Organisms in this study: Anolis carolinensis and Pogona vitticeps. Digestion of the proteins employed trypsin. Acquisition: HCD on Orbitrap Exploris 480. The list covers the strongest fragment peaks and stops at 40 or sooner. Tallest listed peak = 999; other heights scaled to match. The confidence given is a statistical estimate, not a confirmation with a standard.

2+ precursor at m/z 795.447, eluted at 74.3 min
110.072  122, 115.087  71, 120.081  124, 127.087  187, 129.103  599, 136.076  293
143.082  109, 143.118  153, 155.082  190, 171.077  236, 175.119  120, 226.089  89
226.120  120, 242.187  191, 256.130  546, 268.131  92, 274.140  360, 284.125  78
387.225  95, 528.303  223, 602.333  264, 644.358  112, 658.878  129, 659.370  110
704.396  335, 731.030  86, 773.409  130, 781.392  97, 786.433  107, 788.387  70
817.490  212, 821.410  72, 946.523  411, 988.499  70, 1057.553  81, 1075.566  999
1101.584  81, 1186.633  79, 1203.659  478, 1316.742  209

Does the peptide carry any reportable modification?
Modifications to report: none.

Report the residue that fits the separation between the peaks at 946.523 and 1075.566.
The gap amounts to 129.043; the matching residue is glutamate (E) at residue mass 129.043.

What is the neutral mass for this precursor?
1588.879 Da, obtained as 2 × (m/z − 1.00728).

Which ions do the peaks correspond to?
175.119 [y1 +R] | 704.396 [y6] | 946.523 [y8 +EI] | 1075.566 [y9 +E] | 1203.659 [y10 +K] | 602.333 [y10++] | 1316.742 [y11 +L] | 658.878 [y11++] | 274.140 [b3 +SSV] | 387.225 [b4 +L] | 644.358 [b6 +KE] | 773.409 [b7 +E] | 1186.633 [y10-NH3] | 256.130 [b3-H2O] | 1057.553 [b10-NH3] | 786.433 [parent-H2O++] | 242.187 [int. LK]

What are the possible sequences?
SSVLKEEISTVLER
Confidence in the match: very strong, 99%

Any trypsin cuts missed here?
1 found, after K5.

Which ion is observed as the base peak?
The peak at m/z 1075.566 is the ion y9, which here means the last 9 residues (EEISTVLER), charge 1+.

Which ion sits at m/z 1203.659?
You are looking at y10 at m/z 1203.659, which corresponds to the last 10 residues (KEEISTVLER), charge 1+.

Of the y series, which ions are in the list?
y1, y6, y8, y9, y10 and y11.